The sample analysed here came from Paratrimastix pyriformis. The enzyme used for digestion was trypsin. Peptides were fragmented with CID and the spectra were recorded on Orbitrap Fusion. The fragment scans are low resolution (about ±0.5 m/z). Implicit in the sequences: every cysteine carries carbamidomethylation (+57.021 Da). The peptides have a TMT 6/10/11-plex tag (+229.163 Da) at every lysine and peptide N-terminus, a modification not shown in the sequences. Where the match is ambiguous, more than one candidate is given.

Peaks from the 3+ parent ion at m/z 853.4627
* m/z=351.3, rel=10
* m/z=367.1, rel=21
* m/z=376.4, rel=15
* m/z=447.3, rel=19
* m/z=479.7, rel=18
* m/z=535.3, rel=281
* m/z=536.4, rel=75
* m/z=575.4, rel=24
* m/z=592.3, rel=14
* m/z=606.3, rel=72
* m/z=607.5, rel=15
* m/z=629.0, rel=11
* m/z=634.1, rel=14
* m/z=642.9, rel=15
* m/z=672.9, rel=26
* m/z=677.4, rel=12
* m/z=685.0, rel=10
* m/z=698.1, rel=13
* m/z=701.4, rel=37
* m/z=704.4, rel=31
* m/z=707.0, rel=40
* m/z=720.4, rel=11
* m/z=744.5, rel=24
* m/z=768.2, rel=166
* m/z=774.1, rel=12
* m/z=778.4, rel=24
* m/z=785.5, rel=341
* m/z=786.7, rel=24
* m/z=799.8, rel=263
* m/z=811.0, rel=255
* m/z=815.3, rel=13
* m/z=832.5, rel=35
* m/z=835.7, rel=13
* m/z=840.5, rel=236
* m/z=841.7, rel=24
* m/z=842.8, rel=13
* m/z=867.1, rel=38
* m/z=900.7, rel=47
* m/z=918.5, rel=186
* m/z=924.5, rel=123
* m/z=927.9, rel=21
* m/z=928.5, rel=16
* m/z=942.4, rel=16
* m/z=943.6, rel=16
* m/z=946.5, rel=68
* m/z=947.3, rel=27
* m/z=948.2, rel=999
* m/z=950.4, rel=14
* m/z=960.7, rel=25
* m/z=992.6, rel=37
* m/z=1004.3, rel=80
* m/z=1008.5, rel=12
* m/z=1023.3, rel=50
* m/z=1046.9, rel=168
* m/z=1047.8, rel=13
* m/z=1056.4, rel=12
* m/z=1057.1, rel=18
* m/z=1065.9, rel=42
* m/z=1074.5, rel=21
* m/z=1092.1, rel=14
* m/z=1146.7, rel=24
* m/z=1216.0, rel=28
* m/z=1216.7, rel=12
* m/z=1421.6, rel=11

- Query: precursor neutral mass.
  2557.366 Da, obtained as 3 × (m/z − 1.00728).

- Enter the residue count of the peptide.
  Number of residues: 18.

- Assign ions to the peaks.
  y3: 575.4
y4: 704.4
y5: 832.5
y6: 960.7
y7: 1146.7
b4: 701.4
b11^2+: 707.0
b14^2+: 927.9
b15^2+: 992.6
b7-18: 924.5
b12^2+ or y11-18^2+: 799.8

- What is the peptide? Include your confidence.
  RAEDALGQLTQWQQEQAK
Estimated probability: 99%